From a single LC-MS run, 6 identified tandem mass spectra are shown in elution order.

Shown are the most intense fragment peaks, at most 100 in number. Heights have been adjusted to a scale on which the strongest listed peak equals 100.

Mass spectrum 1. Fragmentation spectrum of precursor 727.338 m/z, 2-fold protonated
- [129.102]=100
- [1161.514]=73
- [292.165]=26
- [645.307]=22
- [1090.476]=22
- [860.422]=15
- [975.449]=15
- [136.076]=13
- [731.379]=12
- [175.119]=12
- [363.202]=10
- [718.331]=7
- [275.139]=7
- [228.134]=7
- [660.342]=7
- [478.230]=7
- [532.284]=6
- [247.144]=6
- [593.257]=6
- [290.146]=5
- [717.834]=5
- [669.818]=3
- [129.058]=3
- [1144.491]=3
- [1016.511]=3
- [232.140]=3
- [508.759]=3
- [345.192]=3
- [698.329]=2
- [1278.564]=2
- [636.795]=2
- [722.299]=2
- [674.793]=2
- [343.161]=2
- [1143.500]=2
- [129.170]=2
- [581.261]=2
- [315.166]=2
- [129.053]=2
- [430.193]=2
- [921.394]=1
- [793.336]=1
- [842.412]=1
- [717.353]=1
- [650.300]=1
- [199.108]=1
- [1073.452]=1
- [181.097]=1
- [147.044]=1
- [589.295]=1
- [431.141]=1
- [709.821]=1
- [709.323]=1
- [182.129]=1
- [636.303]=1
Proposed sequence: YKADDEAQK(gg)DR via the M+1 peak
Match confidence: 99%
Measured neutral mass: 1452.661 Da (M+1 peak)
Peak identities: imm. Y 136.08, y_1 175.12, b_2-NH3 275.14, y_2 290.15, b_2 292.17, int KAD 315.17, b_3-H2O 345.19, b_3 363.20, int KADD 430.19, int ADDE 431.14, b_4 478.23, y_3 532.28, y_9++ 581.26, b_5 593.26, y_10-H2O++ 636.30, y_10-NH3++ 636.80, y_10++ 645.31, y_4 660.34, precursor-H2O++ 717.83, precursor-NH3++ 718.33, b_6 722.30, y_5 731.38, b_7 793.34, y_6-H2O 842.41, y_6 860.42, b_8 921.39, y_7 975.45, y_8-NH3 1073.45, y_8 1090.48, y_9-H2O 1143.50, y_9-NH3 1144.49, y_9 1161.51, b_10 1278.56

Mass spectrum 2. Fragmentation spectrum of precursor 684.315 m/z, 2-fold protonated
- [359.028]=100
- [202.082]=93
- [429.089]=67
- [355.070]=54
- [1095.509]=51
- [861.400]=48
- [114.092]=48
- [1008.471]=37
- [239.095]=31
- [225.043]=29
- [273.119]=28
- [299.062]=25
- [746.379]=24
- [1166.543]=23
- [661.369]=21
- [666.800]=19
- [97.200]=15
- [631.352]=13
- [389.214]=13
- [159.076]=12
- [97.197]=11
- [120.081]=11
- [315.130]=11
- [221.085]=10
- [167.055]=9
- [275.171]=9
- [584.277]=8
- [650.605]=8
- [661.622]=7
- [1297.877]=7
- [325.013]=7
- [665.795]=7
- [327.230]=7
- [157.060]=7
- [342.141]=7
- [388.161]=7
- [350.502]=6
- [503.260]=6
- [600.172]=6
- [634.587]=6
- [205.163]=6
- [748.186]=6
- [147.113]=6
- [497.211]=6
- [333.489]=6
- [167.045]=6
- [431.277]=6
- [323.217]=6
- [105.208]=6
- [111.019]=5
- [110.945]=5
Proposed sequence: SNASFDDK(gg)NQK
Match confidence: 99%
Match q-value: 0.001
Measured neutral mass: 1366.615 Da
Peak identities: imm. F 120.08, y_1 147.11, b_2 202.08, b_3 273.12, y_2 275.17, b_4-H2O 342.14, y_3 389.21, y_4 631.35, y_5 746.38, y_6 861.40, y_7 1008.47, y_8 1095.51, y_9 1166.54

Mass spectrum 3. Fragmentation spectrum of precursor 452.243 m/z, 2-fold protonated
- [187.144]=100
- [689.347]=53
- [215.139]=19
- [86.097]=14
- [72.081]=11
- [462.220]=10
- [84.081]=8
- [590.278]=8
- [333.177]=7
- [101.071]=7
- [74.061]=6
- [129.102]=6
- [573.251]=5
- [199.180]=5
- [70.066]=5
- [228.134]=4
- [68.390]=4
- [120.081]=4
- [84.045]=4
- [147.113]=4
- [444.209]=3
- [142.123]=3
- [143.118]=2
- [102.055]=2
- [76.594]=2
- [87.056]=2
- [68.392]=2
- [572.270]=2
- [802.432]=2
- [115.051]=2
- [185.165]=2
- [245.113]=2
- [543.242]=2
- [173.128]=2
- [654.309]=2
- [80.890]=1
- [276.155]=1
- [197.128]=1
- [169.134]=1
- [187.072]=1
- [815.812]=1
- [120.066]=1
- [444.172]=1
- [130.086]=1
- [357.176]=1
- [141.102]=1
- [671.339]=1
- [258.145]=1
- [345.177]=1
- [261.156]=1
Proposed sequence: TIVQEGEK
Match confidence: 99%
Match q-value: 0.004
Measured neutral mass: 902.471 Da
Peak identities: imm. V 72.08, a_1 74.06, imm. E-H2O 84.05, imm. K-NH3 84.08, imm. L/I 86.10, imm. Q 101.07, imm. E 102.06, y_1-H2O 129.10, y_1-NH3 130.09, y_1 147.11, int EG 187.07, a_2 187.14, b_2-H2O 197.13, b_2 215.14, int VQ 228.13, y_2-H2O 258.15, y_2 276.16, y_3 333.18, y_6++ 345.18, int VQE 357.18, int QEGE 444.17, y_4-H2O 444.21, y_4 462.22, y_5-H2O 572.27, y_5-NH3 573.25, y_5 590.28, y_6-H2O 671.34, y_6 689.35, y_7 802.43

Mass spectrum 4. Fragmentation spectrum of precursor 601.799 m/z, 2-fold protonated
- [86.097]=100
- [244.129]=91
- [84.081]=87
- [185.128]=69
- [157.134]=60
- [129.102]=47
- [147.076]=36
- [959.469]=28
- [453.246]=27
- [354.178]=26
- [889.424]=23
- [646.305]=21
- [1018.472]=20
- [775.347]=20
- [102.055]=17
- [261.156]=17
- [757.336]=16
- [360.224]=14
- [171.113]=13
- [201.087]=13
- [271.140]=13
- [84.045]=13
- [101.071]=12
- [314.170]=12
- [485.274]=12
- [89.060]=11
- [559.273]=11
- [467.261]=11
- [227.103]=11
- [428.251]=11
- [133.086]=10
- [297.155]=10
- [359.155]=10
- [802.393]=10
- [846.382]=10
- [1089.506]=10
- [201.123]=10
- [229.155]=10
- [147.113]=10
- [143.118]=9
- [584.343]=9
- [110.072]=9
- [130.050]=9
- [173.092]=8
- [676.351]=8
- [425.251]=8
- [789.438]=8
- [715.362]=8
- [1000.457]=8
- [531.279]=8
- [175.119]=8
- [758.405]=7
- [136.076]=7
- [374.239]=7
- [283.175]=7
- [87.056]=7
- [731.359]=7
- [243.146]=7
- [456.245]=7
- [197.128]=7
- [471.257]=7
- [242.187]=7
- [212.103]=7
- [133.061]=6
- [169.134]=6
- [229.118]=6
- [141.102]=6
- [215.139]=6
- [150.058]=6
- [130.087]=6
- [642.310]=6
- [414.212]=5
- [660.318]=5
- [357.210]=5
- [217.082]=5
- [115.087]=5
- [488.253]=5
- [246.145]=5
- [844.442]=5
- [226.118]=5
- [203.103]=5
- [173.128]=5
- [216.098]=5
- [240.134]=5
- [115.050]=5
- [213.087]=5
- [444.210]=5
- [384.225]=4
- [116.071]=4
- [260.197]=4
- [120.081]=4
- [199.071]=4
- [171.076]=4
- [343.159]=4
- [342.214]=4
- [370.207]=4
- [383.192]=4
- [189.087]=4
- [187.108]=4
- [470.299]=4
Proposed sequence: LAESSDKIDPQ
Match confidence: 99%
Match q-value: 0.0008
Measured neutral mass: 1201.583 Da
Peak identities: imm. E-H2O 84.05, imm. K-NH3 84.08, imm. L/I 86.10, imm. Q 101.07, imm. E 102.06, y_1-NH3 130.05, y_1 147.08, a_2 157.13, b_2 185.13, y_2-H2O 226.12, y_2-NH3 227.10, y_2 244.13, b_3 314.17, int DKI 357.21, y_3 359.16, b_4-H2O 383.19, b_8-NH3++ 414.21, y_6 715.36, b_7 731.36, y_7 802.39, b_8 844.44, y_8 889.42, b_9 959.47, y_9-H2O 1000.46, y_9 1018.47, y_10 1089.51

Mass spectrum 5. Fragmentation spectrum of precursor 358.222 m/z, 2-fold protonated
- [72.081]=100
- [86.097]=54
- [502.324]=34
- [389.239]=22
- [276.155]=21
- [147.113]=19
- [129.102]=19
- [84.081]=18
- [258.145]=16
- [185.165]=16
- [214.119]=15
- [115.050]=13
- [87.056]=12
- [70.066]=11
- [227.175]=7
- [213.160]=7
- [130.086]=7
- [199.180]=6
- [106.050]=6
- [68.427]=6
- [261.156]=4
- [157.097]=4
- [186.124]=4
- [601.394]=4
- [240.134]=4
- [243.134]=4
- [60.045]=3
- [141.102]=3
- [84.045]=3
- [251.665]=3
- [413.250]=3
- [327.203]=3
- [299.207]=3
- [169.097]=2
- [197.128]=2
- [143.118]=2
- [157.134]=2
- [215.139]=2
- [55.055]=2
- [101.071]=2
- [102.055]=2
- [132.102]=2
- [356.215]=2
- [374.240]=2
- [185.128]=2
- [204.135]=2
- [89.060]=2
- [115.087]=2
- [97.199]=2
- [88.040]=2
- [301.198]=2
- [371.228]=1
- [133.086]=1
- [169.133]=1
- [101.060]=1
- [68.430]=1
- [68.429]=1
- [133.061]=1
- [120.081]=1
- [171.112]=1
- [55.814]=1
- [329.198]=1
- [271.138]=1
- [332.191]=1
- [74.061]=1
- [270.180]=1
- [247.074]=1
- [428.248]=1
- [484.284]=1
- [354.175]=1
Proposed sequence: GGVIIEK
Match confidence: 95%
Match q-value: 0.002
Measured neutral mass: 714.429 Da
Peak identities: imm. V 72.08, imm. E-H2O 84.05, imm. K-NH3 84.08, imm. L/I 86.10, a_2 87.06, imm. E 102.06, b_2 115.05, y_1-H2O 129.10, y_1-NH3 130.09, y_1 147.11, int GV 157.10, int VI-CO 185.17, a_3 186.12, int II-CO 199.18, int VI 213.16, b_3 214.12, int IE-CO 215.14, int II 227.18, int IE 243.13, y_4++ 251.67, y_2-H2O 258.15, int GVI 270.18, y_2 276.16, a_4 299.21, y_5++ 301.20, b_4 327.20, int IIE 356.22, y_3-H2O 371.23, y_3 389.24, y_4 502.32, y_5 601.39

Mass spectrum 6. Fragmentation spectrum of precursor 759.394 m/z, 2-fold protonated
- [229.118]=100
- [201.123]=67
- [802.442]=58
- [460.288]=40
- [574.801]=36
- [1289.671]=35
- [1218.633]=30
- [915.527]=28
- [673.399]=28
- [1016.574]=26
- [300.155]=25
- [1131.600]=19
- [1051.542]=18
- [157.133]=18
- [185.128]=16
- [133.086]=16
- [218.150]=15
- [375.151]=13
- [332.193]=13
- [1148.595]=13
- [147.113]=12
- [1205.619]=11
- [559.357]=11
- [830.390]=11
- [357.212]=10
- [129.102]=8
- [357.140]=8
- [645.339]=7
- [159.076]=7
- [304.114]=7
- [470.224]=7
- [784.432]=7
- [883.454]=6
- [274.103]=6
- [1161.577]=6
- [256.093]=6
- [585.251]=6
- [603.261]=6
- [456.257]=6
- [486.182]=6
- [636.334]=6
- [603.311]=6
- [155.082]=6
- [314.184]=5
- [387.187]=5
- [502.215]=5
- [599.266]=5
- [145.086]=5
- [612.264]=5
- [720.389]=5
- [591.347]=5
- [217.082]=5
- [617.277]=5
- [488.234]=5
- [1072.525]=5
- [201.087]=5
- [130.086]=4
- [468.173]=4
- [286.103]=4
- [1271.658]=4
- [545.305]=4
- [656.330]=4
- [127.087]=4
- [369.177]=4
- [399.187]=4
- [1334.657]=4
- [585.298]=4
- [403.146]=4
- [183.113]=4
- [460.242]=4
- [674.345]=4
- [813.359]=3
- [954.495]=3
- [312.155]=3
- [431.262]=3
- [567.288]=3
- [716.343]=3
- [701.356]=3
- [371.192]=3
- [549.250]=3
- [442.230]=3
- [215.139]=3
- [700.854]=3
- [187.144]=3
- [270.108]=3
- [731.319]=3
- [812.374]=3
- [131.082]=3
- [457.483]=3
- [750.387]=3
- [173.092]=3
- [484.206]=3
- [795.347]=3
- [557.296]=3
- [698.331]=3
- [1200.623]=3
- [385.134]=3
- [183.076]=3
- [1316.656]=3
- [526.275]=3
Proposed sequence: VEASDTIENVK(gg)AK
Match confidence: 99%
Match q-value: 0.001
Measured neutral mass: 1516.773 Da
Peak identities: y_1-H2O 129.10, y_1-NH3 130.09, int AS-CO 131.08, y_1 147.11, int AS 159.08, int EA-CO 173.09, int EA-H2O 183.08, int TI-CO 187.14, int EA 201.09, a_2 201.12, int TI 215.14, int DT 217.08, y_2 218.15, b_2 229.12, int ASD-H2O 256.09, int ASD 274.10, int SDT-H2O 286.10, b_3 300.16, int SDT 304.11, int K(gg)A 314.18, b_4-H2O 369.18, int ASDT 375.15, b_4 387.19, int EASD 403.15, int NVK(gg) 456.26, y_3 460.29, b_5-H2O 484.21, b_5 502.22, y_9-H2O++ 557.30, y_4 559.36, b_6-H2O 585.25, int ENVK(gg) 585.30, b_6 603.26, y_11-H2O++ 636.33, y_11++ 645.34, y_5 673.40, b_7-H2O 698.33, y_12-H2O++ 700.85, y_12-H2O++ iso1 701.36, b_7 716.34, precursor-H2O++ 750.39, y_6-H2O 784.43, y_6 802.44, y_7 915.53, y_8 1016.57, y_9 1131.60, y_10-H2O 1200.62, y_10 1218.63, y_11-H2O 1271.66, y_11 1289.67

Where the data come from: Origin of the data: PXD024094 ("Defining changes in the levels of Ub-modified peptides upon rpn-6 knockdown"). Origin (species): Caenorhabditis elegans. Sample conditions: material: whole worms; genotype: wild type; time: day 5 of adulthood; extract: diGly (K-ε-GG) peptide enrichment; treatment: rpn-6 RNAi. Cleaved with trypsin. Data were collected with HCD fragmentation on Q Exactive HF.